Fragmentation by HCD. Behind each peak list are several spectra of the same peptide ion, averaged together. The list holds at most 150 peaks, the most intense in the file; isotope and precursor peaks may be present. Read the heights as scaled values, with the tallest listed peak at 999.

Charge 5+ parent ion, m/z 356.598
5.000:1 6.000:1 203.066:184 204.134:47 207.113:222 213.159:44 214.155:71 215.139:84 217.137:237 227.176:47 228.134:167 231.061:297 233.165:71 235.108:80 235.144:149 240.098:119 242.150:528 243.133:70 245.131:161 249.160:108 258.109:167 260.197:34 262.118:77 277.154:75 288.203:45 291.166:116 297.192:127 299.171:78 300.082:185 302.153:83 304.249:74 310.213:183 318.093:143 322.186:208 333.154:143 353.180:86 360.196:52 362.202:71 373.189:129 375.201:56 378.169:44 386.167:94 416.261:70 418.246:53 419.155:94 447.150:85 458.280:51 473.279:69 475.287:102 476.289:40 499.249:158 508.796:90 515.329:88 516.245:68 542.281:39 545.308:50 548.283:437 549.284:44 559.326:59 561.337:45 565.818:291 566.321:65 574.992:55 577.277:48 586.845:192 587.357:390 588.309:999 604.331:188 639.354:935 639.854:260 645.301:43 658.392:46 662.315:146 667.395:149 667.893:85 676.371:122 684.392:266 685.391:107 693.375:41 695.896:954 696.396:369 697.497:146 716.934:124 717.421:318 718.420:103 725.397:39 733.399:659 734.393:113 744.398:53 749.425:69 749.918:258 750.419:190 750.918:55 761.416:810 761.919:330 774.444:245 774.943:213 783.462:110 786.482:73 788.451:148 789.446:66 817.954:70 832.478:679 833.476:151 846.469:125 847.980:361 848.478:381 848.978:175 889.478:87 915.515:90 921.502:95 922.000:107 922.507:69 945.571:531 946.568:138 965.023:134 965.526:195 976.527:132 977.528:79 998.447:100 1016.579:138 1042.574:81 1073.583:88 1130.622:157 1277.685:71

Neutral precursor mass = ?
1777.954 Da. Working: subtract the proton mass 1.00728 from the m/z, then multiply by 5.

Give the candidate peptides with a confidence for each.
AGLM(ox)LFNALVGKPEFR
Assignment confidence: 99%
Lower-ranked matches: -

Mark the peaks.
214.155  a3
242.150  b3
299.171  NAL internal
322.186  y2
333.154  FNA internal
375.201  LFN internal
473.279  y8²⁺
508.796  y9²⁺
548.283  y4
549.284  y4 iso1
565.818  y10²⁺
566.321  y10²⁺ iso1
639.354  y11²⁺
639.854  y11²⁺ iso1
676.371  y5
695.896  y12²⁺
696.396  y12²⁺ iso1
733.399  y6
734.393  y6 iso1
832.478  y7
833.476  y7 iso1
1016.579  y9
1130.622  y10
1277.685  y11

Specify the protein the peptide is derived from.
Intermembrane phospholipid transport system permease protein MlaE (mlaE, P64606), residues 23 to 38.

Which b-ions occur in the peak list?
b3.

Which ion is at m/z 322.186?
The m/z 322.186 peak is y2, meaning the last 2 residues (FR), charge 1+.